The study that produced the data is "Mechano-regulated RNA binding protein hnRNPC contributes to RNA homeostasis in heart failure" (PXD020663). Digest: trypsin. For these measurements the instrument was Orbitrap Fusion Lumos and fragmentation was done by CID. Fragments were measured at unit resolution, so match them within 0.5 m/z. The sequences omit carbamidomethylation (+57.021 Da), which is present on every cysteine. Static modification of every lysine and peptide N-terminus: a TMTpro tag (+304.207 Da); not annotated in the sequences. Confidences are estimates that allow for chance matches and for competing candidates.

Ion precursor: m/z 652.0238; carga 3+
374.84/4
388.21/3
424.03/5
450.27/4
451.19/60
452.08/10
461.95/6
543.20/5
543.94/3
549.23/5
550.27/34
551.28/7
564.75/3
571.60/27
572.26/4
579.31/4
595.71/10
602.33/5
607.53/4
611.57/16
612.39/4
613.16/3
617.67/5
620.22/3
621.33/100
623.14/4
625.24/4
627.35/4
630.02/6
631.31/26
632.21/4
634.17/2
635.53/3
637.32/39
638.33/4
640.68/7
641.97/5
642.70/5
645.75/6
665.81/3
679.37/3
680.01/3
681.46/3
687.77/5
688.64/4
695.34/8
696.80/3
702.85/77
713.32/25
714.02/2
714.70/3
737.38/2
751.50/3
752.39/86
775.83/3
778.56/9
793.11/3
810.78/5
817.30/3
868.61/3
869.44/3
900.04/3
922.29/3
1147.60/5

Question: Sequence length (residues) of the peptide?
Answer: The peptide has 12 residues.

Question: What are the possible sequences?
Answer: {"SCAVAEYGVYVK": 0.99}

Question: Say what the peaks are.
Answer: 451.19 (y(1)), 452.08 (y(1) isotope), 550.27 (y(2)), 551.28 (y(2) isotope), 571.60 (b(8) 2+), 621.33 (b(9) 2+), 623.14 (b(3)), 702.85 (b(10) 2+), 713.32 (y(3)), 752.39 (b(11) 2+), 869.44 (y(5)), 922.29 (b(6))

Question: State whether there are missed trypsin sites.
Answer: None were missed.

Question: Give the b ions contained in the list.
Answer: b3, b6, b8, b9, b10 and b11.

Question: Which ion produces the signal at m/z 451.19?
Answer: For m/z 451.19, the assignment is y(1): the last residue (K), charge 1+.